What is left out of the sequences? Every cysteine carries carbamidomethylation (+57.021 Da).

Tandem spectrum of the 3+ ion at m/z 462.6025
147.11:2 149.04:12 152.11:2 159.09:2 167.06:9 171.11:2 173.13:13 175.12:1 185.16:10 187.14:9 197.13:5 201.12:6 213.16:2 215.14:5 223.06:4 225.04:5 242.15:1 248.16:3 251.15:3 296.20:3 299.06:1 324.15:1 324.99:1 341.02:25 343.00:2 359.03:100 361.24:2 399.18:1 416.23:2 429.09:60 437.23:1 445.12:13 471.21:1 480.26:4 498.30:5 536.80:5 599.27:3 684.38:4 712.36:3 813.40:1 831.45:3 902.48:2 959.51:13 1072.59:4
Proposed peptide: LTVIGAFWHLTK
Certainty: 0.99
Theoretical neutral mass: 1384.7867 Da
Precursor mass error: -0.7 ppm
Matched intensity: 21%
Protein match: Serine-protein kinase ATM (ATM, Q13315)
Taxon: Homo sapiens
Precursor neutral mass: 1384.786 Da
Termini: one end was not made by the enzyme
Order taken from the database: L1-T2
Peak identities:
147.11 2 y(1)
149.04 12 unknown
152.11 2 unknown
159.09 2 imm. W
167.06 9 unknown
171.11 2 unknown
173.13 13 unknown
175.12 1 unknown
185.16 10 unknown
187.14 9 a(2)
197.13 5 b(2)-H2O
201.12 6 unknown
213.16 2 unknown
215.14 5 b(2)
223.06 4 unknown
225.04 5 unknown
242.15 1 internal IGA
248.16 3 y(2)
251.15 3 unknown
296.20 3 b(3)-H2O
299.06 1 unknown
324.15 1 unknown
324.99 1 unknown
341.02 25 unknown
343.00 2 unknown
359.03 100 unknown
361.24 2 y(3)
399.18 1 unknown
416.23 2 y(6)^2
429.09 60 unknown
437.23 1 internal WHL
445.12 13 unknown
471.21 1 internal FWH
480.26 4 y(8)^2
498.30 5 y(4)
536.80 5 y(9)^2
599.27 3 unknown
684.38 4 y(5)
712.36 3 unknown
813.40 1 unknown
831.45 3 y(6)
902.48 2 y(7)
959.51 13 y(8)
1072.59 4 y(9)

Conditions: The origin of the sample is Homo sapiens. Recorded for this sample: material: purified recombinant MRN complex with ATM and DNA; strain: Expi293F (expression host); treatment: BS3 crosslinking with 80 bp dsDNA, ATP and ATM; extract: in-gel trypsin digest. Proteins were subjected to digestion with trypsin. Tandem mass spectra were obtained on Orbitrap Exploris 480. Multiply charged fragments may be listed at their singly charged m/z, since the data were charge-deconvoluted.